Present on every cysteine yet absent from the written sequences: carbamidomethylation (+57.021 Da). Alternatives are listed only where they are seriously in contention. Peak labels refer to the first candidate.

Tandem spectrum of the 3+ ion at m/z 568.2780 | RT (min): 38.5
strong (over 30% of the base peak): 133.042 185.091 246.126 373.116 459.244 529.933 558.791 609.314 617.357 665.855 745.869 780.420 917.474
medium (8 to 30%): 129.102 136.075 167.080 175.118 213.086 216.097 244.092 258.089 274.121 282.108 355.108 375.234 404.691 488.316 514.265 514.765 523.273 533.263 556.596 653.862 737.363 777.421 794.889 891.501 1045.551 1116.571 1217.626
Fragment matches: 175.118 y1, 375.234 y3, 488.316 y4, 617.357 y5, 780.420 y6, 917.474 y7, 459.244 y7(2+), 523.273 y8(2+), 1116.571 y9, 558.791 y9(2+), 1217.626 y10, 609.314 y10(2+), 665.855 y11(2+), 745.869 y12(2+), 529.933 y13(3+), 213.086 b2, 373.116 b3, 514.265 y8-18(2+), 514.765 y8-17(2+), 737.363 y12-17(2+), 355.108 b3-18, 185.091 a2, 246.126 internal-CL-28, 258.089 internal-PC, 274.121 internal-CL, 133.042 immonium C(cam), 136.075 immonium Y
Hits:
  DPCLTAQHYEISLR: 0.99
PTMs: only the fixed ones; Theoretical neutral mass: 1701.8145 Da; Mass error: -1.3 ppm; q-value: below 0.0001; Protein's organism: Caenorhabditis elegans; Stretches of unproven order: S12-L13

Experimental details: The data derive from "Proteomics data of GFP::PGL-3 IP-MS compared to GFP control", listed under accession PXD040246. The sample originates from Caenorhabditis elegans. The sample: material: embryos; treatment: heat stress (26 °C); extract: GFP-Trap immunoprecipitation. Cleavage enzyme: trypsin. Fragmentation: HCD; instrument: Orbitrap Exploris 480.